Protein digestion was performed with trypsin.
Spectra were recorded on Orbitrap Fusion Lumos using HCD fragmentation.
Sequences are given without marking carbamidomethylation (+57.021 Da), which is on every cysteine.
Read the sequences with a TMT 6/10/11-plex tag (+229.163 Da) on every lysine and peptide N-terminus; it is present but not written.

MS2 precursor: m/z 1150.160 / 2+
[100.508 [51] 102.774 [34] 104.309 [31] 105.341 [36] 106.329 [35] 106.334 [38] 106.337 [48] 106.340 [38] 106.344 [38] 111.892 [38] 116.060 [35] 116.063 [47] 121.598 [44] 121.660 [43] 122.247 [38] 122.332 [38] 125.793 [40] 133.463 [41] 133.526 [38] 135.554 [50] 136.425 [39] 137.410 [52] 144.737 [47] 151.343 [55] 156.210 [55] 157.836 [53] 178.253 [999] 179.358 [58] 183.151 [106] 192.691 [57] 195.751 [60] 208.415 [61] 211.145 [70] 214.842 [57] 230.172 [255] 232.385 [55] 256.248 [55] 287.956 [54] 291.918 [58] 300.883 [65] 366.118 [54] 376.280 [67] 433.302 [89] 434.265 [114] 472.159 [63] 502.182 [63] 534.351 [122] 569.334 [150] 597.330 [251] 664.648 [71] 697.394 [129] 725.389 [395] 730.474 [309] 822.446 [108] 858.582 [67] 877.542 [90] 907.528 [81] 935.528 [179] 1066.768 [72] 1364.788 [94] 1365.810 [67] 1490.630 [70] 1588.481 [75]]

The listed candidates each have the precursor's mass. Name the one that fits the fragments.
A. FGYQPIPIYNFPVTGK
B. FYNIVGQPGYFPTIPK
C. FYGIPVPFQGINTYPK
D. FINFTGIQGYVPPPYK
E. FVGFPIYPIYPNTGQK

(A)
A count of matched b and y ions gives 11 for A, 1 for B, 3 for C, 1 for D and 1 for E.

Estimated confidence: confident, 99%
Labelled peaks: 376.28 [y1], 433.30 [y2], 534.35 [y3], 730.47 [y5], 877.54 [y6], 1364.79 [y10], 434.27 [b2], 597.33 [b3], 725.39 [b4], 822.45 [b5], 935.53 [b6], 569.33 [a3], 697.39 [a4], 907.53 [a6], 230.17 [tag ion]